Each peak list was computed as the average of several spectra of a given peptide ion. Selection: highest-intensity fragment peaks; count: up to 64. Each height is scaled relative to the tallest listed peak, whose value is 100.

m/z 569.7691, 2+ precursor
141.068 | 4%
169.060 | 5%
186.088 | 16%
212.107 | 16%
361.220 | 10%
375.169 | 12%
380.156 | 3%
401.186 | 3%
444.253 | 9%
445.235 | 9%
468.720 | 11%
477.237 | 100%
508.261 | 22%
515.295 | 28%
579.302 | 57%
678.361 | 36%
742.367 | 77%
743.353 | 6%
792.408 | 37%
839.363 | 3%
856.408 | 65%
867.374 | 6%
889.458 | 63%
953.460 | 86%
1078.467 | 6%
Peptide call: ANPNYAM(ox)SVR, high, 99%
Formula: C47H75N15O16S; Theoretical neutral mass: 1137.5237 Da; Explained intensity: 95%; Residues whose order the peaks leave open: A1-N2, S8-R10
Matched peaks:
mz,ion
477.237,y8 2+
953.460,y8
742.367,y6
856.408,y7
889.458,y8-CH4SO
579.302,y5
792.408,y7-CH4SO
678.361,y6-CH4SO
515.295,y5-CH4SO
508.261,y4
212.107,int(NP)
186.088,b2
375.169,int(PNY)
468.720,y8-NH3 2+
361.220,y3
445.235,y8-CH4SO 2+
169.060,b2-NH3
380.156,b4-NH3
839.363,y7-NH3

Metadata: The sample analysed here came from Zea mays. Method used for fragmentation: CID.